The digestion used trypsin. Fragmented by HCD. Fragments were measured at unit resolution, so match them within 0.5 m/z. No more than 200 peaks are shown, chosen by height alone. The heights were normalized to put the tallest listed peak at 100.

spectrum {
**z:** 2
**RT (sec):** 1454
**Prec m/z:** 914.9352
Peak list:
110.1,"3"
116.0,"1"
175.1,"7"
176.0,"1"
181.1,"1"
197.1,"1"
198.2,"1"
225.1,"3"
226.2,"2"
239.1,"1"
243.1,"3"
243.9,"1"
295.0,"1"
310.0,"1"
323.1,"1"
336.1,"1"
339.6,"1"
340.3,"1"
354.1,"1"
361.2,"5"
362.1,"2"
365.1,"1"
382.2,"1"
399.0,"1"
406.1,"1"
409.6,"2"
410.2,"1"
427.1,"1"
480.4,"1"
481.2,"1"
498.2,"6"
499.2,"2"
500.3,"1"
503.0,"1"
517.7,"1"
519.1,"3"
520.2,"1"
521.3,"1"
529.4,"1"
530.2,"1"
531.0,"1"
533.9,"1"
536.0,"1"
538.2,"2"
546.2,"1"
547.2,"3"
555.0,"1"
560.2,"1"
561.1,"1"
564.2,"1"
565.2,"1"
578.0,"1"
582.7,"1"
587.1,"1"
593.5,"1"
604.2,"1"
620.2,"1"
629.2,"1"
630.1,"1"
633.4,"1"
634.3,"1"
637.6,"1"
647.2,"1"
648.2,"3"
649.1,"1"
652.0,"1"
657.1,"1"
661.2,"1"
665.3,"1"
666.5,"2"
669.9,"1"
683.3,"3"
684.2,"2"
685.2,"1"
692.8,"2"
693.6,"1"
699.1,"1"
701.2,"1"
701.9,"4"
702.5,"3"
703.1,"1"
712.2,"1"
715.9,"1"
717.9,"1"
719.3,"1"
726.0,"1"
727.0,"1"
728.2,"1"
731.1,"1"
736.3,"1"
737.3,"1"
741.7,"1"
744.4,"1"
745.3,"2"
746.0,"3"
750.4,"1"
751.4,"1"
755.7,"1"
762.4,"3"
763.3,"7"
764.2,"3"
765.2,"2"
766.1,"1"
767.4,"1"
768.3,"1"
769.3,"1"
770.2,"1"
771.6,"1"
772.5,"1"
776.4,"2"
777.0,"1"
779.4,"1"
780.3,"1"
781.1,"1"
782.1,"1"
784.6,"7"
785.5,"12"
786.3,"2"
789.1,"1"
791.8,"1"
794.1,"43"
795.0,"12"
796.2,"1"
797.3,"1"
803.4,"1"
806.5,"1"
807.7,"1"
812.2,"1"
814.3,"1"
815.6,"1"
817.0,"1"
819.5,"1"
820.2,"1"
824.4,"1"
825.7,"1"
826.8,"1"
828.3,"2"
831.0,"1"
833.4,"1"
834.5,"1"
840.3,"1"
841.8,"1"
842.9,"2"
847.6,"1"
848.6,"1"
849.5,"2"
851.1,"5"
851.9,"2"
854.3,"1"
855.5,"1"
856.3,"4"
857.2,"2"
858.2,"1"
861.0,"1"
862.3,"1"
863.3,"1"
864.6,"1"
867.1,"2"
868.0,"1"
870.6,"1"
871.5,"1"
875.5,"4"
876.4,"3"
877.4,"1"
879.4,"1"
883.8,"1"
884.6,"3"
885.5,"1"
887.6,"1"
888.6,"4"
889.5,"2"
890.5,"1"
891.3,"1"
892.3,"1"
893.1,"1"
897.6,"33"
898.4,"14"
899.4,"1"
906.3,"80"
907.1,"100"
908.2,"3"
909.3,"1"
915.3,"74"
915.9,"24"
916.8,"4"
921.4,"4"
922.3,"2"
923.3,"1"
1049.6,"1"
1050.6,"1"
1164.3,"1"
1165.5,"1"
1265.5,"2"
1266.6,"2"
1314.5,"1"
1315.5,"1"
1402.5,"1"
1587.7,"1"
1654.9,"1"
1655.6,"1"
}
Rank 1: QNPSHTDQHTK[Carbamidomethyl]HWR (confidence 0.80); QNPSHTDQHTKH[Carbamidomethyl]WR (confidence 0.05)
Precursor neutral mass: 1827.856 Da
Peak identities (best match):
110.1,immonium H
175.1,y1+
225.1,b2-H2O+
243.1,b2+
361.2,y2+
362.1,y2+ 13C
498.2,y3+
499.2,y3+ 13C
547.2,b5-NH3+
648.2,b6-NH3+
649.1,b6-NH3+ 13C
683.3,y4+
684.2,y4+ 13C
692.8,y10-H2O++
701.9,y10++
762.4,b7-H2O+
763.3,b7-NH3+
764.2,b7-NH3+ 13C
784.6,y5+
794.1,y12++
906.3,parent-H2O++
921.4,y6+
922.3,y6+ 13C
1265.5,y9+
1266.6,y9+ 13C